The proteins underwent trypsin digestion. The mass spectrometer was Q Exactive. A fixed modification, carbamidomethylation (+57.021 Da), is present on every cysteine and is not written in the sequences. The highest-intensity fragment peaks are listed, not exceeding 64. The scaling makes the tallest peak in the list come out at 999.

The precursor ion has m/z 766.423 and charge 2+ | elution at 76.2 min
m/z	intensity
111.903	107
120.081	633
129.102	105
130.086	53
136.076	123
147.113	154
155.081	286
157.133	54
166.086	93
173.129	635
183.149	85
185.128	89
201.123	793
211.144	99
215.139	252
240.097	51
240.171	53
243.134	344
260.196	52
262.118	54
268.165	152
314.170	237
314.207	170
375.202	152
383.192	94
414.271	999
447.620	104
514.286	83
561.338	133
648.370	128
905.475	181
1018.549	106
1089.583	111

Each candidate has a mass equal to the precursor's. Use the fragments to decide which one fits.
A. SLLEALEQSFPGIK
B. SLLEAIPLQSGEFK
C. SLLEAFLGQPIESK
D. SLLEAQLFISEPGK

The answer is A, SLLEALEQSFPGIK. Matches among the b and y ions: 11 for A, 7 for B, 6 for C and 6 for D.

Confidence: 0.99
Fragment ions:
120.081	immonium F
129.102	y1-H2O
130.086	y1-NH3
147.113	y1
155.081	int(PG)
157.133	int(AL-CO)
173.129	a2
185.128	int(AL)
201.123	b2
215.139	int(LE-CO)
243.134	int(LE)
260.196	y2
268.165	int(PGI)
314.170	int(LEA)
314.207	b3
414.271	y4
514.286	b5
561.338	y5
648.370	y6
905.475	y8
1018.549	y9
1089.583	y10